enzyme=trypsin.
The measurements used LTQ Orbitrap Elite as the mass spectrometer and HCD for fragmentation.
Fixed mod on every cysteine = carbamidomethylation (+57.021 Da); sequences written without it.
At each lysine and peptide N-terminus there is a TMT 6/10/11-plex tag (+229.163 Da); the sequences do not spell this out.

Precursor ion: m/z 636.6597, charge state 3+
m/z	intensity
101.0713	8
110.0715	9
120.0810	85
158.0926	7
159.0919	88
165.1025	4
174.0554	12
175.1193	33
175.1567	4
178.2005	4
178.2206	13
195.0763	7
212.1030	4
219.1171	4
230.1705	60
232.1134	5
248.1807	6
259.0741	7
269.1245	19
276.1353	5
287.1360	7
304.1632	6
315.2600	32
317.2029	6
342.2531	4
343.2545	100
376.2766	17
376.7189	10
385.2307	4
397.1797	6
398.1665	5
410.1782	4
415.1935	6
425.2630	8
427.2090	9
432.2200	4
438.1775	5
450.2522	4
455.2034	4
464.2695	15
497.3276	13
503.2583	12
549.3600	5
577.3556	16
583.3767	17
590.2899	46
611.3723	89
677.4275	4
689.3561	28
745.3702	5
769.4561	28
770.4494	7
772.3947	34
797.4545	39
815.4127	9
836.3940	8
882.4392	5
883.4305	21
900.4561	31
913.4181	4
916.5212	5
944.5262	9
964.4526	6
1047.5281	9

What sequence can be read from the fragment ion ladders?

The precursor ion at m/z 636.6597 carries charge 3+, so its neutral mass is 1906.957 Da.

In the y series, reading runs from the C-terminus and begins at water plus a proton (19.018):
y1 175.1193: +156.1015 = R
y2 304.1632: +129.0439 = E
y3 432.2200: +128.0568 = Q
y4 503.2583: +71.0383 = A
y5 590.2899: +87.0316 = S
y6 689.3561: +99.0662 = V
y7 836.3940: +147.0379 = M(+15.99)
y8 964.4526: +128.0586 = Q
From: last y ion; to: whole peptide (MH+); difference: 943.51 = an unassigned stretch

For the b series, read from the N-terminus and start from a proton (1.007):
b1 343.2545: +342.2472 = L/I with the terminal +229.16
b3 497.3276: +154.0731 = tentatively G + P, order unknown
b4 611.3723: +114.0447 = N
b5 797.4545: +186.0822 = W
b6 944.5262: +147.0717 = F

From these steps alone: L<gap 154.0731>NWFQM(ox)VSAQER. L = Leu or Ile.

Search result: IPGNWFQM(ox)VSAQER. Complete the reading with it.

154.0731 Da is PG, whose residues add up to 154.074.
The peptide's calculated mass is 1906.956 Da.

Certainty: high, 99%
Labelled peaks: 101.0713 [immonium Q], 120.0810 [immonium F], 158.0926 [y1-NH3], 159.0919 [immonium W], 175.1193 [y1], 230.1705 [whole tag], 269.1245 [int(PGN)], 276.1353 [int(FQ)], 287.1360 [y2-NH3], 304.1632 [y2], 315.2600 [a1], 343.2545 [b1], 415.1935 [y3-NH3], 432.2200 [y3], 455.2034 [int(PGNW)], 497.3276 [b3], 503.2583 [y4], 583.3767 [a4], 590.2899 [y5], 611.3723 [b4], 689.3561 [y6], 769.4561 [a5], 772.3947 [y7-CH4SO], 797.4545 [b5], 836.3940 [y7], 900.4561 [y8-CH4SO], 916.5212 [a6], 944.5262 [b6], 964.4526 [y8], 1047.5281 [y9-CH4SO]